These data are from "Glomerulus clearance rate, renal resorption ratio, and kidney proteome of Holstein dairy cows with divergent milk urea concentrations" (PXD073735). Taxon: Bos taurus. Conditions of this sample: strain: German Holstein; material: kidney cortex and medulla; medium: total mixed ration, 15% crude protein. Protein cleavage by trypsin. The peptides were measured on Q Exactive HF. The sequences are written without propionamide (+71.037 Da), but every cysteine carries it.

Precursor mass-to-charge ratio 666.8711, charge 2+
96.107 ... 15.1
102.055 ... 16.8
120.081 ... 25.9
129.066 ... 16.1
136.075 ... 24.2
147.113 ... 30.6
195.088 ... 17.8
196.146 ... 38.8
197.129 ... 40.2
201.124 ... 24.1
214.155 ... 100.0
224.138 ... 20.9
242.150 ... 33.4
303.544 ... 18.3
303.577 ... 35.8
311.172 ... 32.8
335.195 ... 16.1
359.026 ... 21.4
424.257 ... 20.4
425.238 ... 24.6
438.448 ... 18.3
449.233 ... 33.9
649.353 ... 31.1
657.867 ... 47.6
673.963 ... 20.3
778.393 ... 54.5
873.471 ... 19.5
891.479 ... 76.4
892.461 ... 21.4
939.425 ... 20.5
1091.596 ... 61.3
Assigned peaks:
147.113,y1+
335.195,y3+
449.233,y4+
649.353,y6+
778.393,y7+
891.479,y8+
1091.596,y10+
242.150,b2+
873.471,y8-H2O+
224.138,b2-H2O+
311.172,b3-H2O+
424.257,b4-H2O+
425.238,b4-NH3+
214.155,a2+
657.867,prec-H2O++
201.124,int. IS
102.055,E immonium
First choice: QISILESINTSK 99%
PTMs: none; Elemental formula: C57H101N15O21; Bond coverage: 7 of 11; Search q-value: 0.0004; Species: Bos taurus; Observed mass: 1331.728 Da; Order not fixed by the main ion series: Q1-I2, S3-I4, S7-I8, T10-S11